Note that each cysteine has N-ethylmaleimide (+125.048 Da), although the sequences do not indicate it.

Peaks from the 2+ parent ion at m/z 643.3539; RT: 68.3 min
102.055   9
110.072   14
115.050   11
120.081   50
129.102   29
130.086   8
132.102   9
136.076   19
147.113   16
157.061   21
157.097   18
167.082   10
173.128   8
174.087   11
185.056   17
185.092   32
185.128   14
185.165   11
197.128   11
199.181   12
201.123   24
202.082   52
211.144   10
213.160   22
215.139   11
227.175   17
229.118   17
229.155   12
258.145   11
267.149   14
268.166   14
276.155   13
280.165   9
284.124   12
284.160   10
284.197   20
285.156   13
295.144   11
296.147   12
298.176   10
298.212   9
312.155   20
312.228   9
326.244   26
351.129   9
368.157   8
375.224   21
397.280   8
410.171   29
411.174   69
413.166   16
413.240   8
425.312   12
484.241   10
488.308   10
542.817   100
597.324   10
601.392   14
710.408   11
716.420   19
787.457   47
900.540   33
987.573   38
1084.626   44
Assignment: SNPSLADLIVEK, 0.99
Theoretical neutral mass: 1284.6925 Da
Intensity explained: 47%
Bond coverage: 10 of 11
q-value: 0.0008
From protein: Alpha-1,4 glucan phosphorylase (pygl-1, Q9N5U1)
Residues: 533-544
Precursor neutral mass: 1284.693 Da
Order not shown by the fragments: S1-N2
Ions assigned: y1+ at 147.113, y2+ at 276.155, y3+ at 375.224, y4+ at 488.308, y5+ at 601.392, y6+ at 716.420, y7+ at 787.457, y8+ at 900.540, y9+ at 987.573, y10+ at 1084.626, y10++ at 542.817, b2+ at 202.082, y1-H2O+ at 129.102, y1-NH3+ at 130.086, y2-H2O+ at 258.145, b2-NH3+ at 185.056, b4-H2O+ at 368.157, a2+ at 174.087, internal PSL-H2O at 280.165, internal PSL at 298.176, internal LIV at 326.244, internal LADL at 413.240, internal PSLAD at 484.241, internal PSLADL at 597.324, E immonium at 102.055

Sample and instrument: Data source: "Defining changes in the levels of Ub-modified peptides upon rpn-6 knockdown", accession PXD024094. The sample was prepared from Caenorhabditis elegans. Study of how proteasome loss changes ubiquitinated peptides in young adult Caenorhabditis elegans. Day-5 adult worms were fed control vector RNAi or rpn-6 RNAi, and diGly-modified peptides were enriched and quantified label-free. Digestion was done with trypsin. Fragment spectra were generated by HCD and measured on Q Exactive HF.